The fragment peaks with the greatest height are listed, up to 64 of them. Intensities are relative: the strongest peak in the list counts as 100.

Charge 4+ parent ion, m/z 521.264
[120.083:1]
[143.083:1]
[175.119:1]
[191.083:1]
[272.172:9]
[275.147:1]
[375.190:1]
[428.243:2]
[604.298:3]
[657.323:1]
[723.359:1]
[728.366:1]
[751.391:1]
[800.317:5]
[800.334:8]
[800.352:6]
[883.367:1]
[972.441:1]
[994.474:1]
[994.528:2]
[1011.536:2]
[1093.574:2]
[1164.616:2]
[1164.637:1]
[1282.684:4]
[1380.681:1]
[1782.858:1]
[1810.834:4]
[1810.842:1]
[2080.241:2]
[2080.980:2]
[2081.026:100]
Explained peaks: 175.12 y1 +R; 272.17 y2 +P; 1011.54 y9; 1282.68 y12 +TAV; 428.24 y12^3+; 800.33 b6; 972.44 b8 +TA; 1810.84 b16; 604.30 b16^3+; 751.39 y7-NH3; 994.53 y9-NH3; 1093.57 y10-NH3; 1164.62 y11-NH3; 1380.68 y13-NH3; 883.37 b7-H2O; 191.08 a2; 120.08 immonium F
Candidates:
* SMRYFDTAVSRPGRGEPR	highly likely
Formula: C88H140N30O27S
Intensity explained: 26%
Bonds covered: 5 of 17

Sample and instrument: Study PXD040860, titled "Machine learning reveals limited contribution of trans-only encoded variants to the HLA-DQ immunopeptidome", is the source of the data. The specimen is from Homo sapiens. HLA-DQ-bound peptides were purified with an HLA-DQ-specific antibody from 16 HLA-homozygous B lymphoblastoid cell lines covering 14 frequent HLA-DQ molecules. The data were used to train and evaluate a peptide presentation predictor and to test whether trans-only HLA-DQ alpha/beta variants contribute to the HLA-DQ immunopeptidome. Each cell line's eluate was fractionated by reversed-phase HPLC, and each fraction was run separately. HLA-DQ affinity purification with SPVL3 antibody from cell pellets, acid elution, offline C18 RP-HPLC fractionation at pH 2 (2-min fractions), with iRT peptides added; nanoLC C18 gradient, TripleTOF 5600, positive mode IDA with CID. The sample: run type: fraction series; strain: IHW09052; material: HLA-homozygous B lymphoblastoid cells; medium: RPMI with 15% fetal bovine serum and sodium pyruvate; extract: HLA-DQ-bound peptides (SPVL3 antibody affinity eluate); fraction: RP-HPLC fraction 19. Digestion: none; peptides measured without protease treatment. Measured on TripleTOF 5600.